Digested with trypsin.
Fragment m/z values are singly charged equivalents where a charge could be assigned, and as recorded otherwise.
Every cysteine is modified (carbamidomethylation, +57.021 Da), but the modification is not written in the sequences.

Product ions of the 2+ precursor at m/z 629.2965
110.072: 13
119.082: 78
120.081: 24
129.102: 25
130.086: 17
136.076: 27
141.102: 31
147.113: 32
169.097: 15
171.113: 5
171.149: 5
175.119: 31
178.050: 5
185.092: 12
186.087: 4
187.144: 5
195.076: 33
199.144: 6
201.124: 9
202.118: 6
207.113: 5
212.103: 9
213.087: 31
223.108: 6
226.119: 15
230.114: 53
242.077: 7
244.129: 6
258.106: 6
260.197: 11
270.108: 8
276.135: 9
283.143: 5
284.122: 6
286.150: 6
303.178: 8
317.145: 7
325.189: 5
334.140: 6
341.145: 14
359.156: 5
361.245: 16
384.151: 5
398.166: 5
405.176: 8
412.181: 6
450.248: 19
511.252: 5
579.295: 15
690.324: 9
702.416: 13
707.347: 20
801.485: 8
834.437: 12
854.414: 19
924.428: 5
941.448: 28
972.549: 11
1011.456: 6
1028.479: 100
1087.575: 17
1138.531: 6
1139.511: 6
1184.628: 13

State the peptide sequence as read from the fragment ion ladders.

Taking the precursor at m/z 629.2965 with its charge of 2+, we get a neutral mass of 1256.578 Da.

y series, reading in from the C-terminus, initial value water plus a proton (19.018):
y1 175.119: +156.101 = R
y2 303.178: +128.059 = Q
y3 450.248: +147.070 = F
y5 707.347: +257.099 = a mass that would fit A + W, or C(+57.02) + P, or E + Q
y6 854.414: +147.067 = F
y7 941.448: +87.034 = S
y8 1028.479: +87.031 = S
What remains between the final y ion and the whole peptide (MH+)? 229.11 = a mass that would fit Q + T

b series, read from the N-terminus, starting from a proton (1.007):
b2 230.114: +229.107 = a mass that would fit Q + T
b3 317.145: +87.031 = S

Putting the steps together: {229.107}SSF{257.099}FQR. This is not a full sequence.

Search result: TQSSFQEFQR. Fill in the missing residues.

229.107: TQ, 229.106 by calculation
257.099: QE, 257.101 by calculation
The peptide's calculated mass is 1256.579 Da.

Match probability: 0.99
Fragment annotation: y1 175.119 | y2 303.178 | y3 450.248 | y5 707.347 | y6 854.414 | y7 941.448 | y8 1028.479 | b2 230.114 | b3 317.145 | y2-NH3 286.150 | y5-NH3 690.324 | y7-NH3 924.428 | y8-NH3 1011.456 | y9-H2O 1138.531 | y9-NH3 1139.511 | b2-H2O 212.103 | b2-NH3 213.087 | a2 202.118 | internal QE 258.106 | internal FQ 276.135 | internal FQE 405.176 | imm. F 120.081